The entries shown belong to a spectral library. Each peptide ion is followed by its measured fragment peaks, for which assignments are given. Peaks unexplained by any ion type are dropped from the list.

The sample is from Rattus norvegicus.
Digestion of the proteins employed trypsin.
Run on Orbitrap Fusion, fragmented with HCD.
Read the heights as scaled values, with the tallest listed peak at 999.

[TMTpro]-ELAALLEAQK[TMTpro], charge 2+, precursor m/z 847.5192
256.165	59	internal LAA
305.214	457	cleaved tag
406.262	173	a1
434.256	781	b1
451.319	999	y1
519.345	169	a2
547.340	538	b2
562.351	86	y2-NH3
579.378	293	y2
590.383	105	a3
618.377	689	b3
650.415	498	y3
661.419	88	a4
689.414	952	b4
762.430	86	y4-NH3
774.501	64	a5
779.457	272	y4
802.498	760	b5
838.513	59	precursor-H2O++
875.515	63	y5-NH3
892.540	285	y5
915.582	456	b6
1005.625	122	y6
1044.624	303	b7
1076.663	111	y7
1115.659	149	b8
1147.699	105	y8
1243.719	141	b9
Reliability: 99%

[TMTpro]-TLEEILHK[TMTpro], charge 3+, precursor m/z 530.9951
215.139	26	internal LE-CO
223.155	27	internal LH-CO
241.082	46	internal EE-H2O
243.134	22	internal LE
251.150	90	internal LH
259.092	49	internal EE
294.693	680	y2++
305.214	195	cleaved tag
351.235	79	y3++
372.176	37	internal LEE
406.262	197	b1
434.293	19	y1-NH3
451.320	833	y1
491.351	28	a2
501.335	29	b2-H2O
519.346	232	b2
570.368	27	y2-H2O
588.378	525	y2
620.393	51	a3
648.388	462	b3
701.462	153	y3
749.436	116	a4
777.431	999	b4
814.546	22	y4
862.519	76	a5
890.515	286	b5
1003.599	103	b6
Reliability: 99%

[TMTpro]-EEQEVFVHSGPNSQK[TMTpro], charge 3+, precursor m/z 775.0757
120.081	326	imm. F
212.103	51	internal PN
225.098	172	internal HS
237.134	93	internal VH
258.108	59	internal EQ
305.214	271	cleaved tag
387.150	48	internal EQE
434.256	249	b1
451.319	676	y1
535.306	46	a2
563.299	240	b2
570.807	77	y8-H2O++
579.378	145	y2
579.812	114	y8++
651.835	85	b8++
666.409	219	y3
686.346	50	b9-H2O++
691.357	290	b3
695.351	80	b9++
769.403	45	precursor-NH3+++
780.453	76	y4
792.404	113	a4
820.400	999	b4
877.505	283	y5
891.472	101	a5
919.468	790	b5
934.526	491	y6
1021.559	420	y7
1038.543	94	a6
1066.536	734	b6
1137.611	64	a7
1158.617	181	y8
1165.604	479	b7
Reliability: 99%

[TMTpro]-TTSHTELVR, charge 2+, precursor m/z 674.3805
158.092	126	y1-NH3
175.119	999	y1
239.114	93	internal HT
257.161	117	y2-NH3
274.187	83	y2
305.214	138	cleaved tag
357.198	96	b4-H2O++
366.204	285	b4++
370.245	74	y3-NH3
387.271	423	y3
406.262	222	b1
407.722	320	b5-H2O++
416.728	299	b5++
472.243	519	b6-H2O++
481.249	696	b6++
516.314	100	y4
528.785	114	b7-H2O++
537.791	350	b7++
587.324	81	b8++
594.342	236	b3
617.362	121	y5
665.375	124	precursor-H2O++
731.400	150	b4
754.420	113	y6
832.447	89	b5
841.452	133	y7
942.500	197	y8
961.491	121	b6
1074.574	117	b7
Reliability: 99%

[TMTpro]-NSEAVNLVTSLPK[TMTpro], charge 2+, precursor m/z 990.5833
228.134	16	internal NL
285.155	16	internal AVN
305.214	132	cleaved tag
327.202	23	internal VNL
391.262	20	a1
419.257	98	b1
451.320	132	y1
478.295	18	a2
506.289	69	b2
530.362	17	y2-H2O
548.372	999	y2
607.336	26	a3
617.321	17	b3-H2O
635.331	162	b3
661.456	113	y3
678.374	30	a4
706.369	307	b4
748.488	75	y4
777.442	29	a5
805.437	199	b5
849.536	124	y5
891.482	18	a6
902.458	17	b6-NH3
919.480	312	b6
948.603	58	y6
981.576	15	precursor-H2O++
982.075	30	precursor-NH3++
1004.568	34	a7
1032.563	243	b7
1103.640	18	a8
1131.632	151	b8
1175.731	21	y8
1214.668	26	b9-H2O
1215.660	26	b9-NH3
1232.679	58	b9
1301.702	49	b10-H2O
1319.708	27	b10
1414.784	61	b11-H2O
Reliability: 99%

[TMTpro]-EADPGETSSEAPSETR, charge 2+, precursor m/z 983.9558
158.092	47	y1-NH3
175.119	133	y1
259.139	54	y2-NH3
276.166	333	y2
284.124	66	internal ADP
305.214	84	cleaved tag
405.209	35	y3
406.261	103	a1
434.256	332	b1
505.293	115	b2
572.267	88	y5-NH3
589.293	147	y5
620.320	999	b3
660.330	272	y6
774.397	35	b5
903.437	61	b6
1064.484	81	y10
1329.596	59	y13-H2O
1347.600	570	y13
Reliability: 99%